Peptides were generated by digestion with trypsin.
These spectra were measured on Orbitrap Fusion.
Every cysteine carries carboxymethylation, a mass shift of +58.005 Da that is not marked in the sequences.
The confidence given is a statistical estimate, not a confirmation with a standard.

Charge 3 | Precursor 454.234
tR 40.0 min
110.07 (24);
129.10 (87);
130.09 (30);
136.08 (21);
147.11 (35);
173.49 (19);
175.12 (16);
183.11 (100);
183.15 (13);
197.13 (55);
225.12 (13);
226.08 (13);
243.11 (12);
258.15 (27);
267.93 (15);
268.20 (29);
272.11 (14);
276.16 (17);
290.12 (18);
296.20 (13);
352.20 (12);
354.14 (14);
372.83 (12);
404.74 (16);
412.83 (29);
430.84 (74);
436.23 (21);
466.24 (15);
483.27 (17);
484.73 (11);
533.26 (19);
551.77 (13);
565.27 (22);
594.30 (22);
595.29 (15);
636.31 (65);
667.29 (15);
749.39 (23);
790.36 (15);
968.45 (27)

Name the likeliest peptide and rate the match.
{"QLQNQLAECKK": "confident"}

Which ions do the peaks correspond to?
129.10 y1-H2O, 636.31 y5, 147.11 y1, 130.09 y1-NH3, 749.39 y6, 565.27 y4, 594.30 b5-H2O, 436.23 y3, 595.29 b5-NH3, 466.24 b4-H2O, 225.12 b2-NH3, 551.77 y9-NH3 2+, 352.20 b3-H2O